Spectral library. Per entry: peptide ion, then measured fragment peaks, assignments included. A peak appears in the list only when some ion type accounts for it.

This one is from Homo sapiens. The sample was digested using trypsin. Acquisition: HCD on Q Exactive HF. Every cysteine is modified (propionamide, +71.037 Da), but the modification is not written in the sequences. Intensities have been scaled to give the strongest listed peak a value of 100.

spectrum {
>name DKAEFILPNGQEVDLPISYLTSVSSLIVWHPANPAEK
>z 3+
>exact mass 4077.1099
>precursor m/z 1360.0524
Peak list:
{444.245, 20} = y4
{591.277, 15} = b5
{625.292, 16} = int(PNGQEV)
{704.362, 41} = b6
{726.378, 93} = y7
{789.450, 16} = a7
{817.447, 100} = b7
{863.438, 42} = y8
{1049.518, 56} = y9
{1148.585, 46} = y10
{1261.677, 42} = y11
{1342.641, 19} = b12
{1374.760, 15} = y12
{1461.771, 25} = y13
{1548.826, 61} = y14
{1556.750, 15} = b14
{1557.763, 16} = b14 isotope
{1622.847, 15} = y30-NH3++
{1631.332, 29} = y30++
{1631.844, 96} = y30++ isotope
{1647.896, 15} = y15
{1669.858, 45} = b15
{1734.912, 22} = y16
{1835.966, 24} = y17
{1949.028, 13} = y18
{1967.018, 13} = b18
{2409.281, 21} = y22
}
How sure: 0.99